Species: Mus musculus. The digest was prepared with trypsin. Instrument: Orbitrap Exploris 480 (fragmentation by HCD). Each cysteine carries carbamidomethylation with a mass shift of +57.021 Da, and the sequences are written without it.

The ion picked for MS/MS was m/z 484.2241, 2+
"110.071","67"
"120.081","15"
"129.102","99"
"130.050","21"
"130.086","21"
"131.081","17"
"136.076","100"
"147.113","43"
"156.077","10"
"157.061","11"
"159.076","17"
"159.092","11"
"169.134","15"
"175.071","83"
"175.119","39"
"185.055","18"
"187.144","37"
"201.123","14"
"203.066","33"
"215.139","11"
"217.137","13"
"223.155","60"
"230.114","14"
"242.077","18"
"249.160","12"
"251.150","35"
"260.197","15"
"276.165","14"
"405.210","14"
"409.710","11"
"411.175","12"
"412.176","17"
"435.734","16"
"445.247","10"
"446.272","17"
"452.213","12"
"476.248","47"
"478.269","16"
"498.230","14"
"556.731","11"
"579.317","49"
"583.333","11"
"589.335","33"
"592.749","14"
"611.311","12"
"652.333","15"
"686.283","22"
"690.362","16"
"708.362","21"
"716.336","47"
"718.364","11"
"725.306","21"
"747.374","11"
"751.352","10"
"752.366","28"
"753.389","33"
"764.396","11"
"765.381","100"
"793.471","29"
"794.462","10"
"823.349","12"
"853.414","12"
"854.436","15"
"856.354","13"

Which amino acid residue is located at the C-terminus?
The residue is lysine (K).

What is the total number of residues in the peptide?
Length: 9 residues.

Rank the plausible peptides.
  DSGETSMLK (99%)

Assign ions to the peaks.
y1: 147.11
y2: 260.20
y4: 478.27
y5: 579.32
y6: 708.36
y7: 765.38
b2: 203.07
y1-H2O: 129.10
y1-NH3: 130.09
y7-H2O: 747.37
b2-H2O: 185.06
b3-H2O: 242.08
a2: 175.07

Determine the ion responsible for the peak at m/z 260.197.
It is y2 at m/z 260.197: the last 2 residues (LK), charge 1+.

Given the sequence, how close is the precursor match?
The m/z should be 484.2237 in theory, so the error is +0.9 ppm.

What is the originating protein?
STEAP1 protein (Steap1, Q9CWR7), residues 31 to 39.

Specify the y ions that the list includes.
y1, y2, y4, y5, y6 and y7.